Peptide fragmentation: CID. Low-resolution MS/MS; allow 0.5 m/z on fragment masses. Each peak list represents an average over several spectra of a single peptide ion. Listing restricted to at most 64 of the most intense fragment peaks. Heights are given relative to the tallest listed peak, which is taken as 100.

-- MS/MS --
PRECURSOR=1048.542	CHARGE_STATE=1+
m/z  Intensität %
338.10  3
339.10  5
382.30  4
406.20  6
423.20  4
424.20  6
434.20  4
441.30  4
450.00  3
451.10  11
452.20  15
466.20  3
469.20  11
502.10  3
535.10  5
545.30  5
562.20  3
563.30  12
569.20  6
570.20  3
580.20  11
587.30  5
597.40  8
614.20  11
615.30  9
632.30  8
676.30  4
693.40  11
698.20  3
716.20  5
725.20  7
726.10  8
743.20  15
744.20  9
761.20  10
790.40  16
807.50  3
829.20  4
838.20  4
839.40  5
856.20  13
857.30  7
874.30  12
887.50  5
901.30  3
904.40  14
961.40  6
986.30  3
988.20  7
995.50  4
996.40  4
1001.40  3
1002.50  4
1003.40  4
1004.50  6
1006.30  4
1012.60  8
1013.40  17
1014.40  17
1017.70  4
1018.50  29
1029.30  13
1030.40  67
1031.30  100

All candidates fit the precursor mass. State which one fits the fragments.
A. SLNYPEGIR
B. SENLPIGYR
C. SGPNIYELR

It is C, SGPNIYELR.

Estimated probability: 99%
Annotated peaks: 1031.30 = precursor-NH3; 1030.40 = precursor-H2O; 743.20 = b7-H2O; 904.40 = y7; 856.20 = b8-H2O; 874.30 = b8; 693.40 = y5; 451.10 = b5-H2O; 469.20 = b5; 580.20 = y4; 614.20 = b6-H2O; 761.20 = b7; 744.20 = b7-H2O 13C; 632.30 = b6; 857.30 = b8-H2O 13C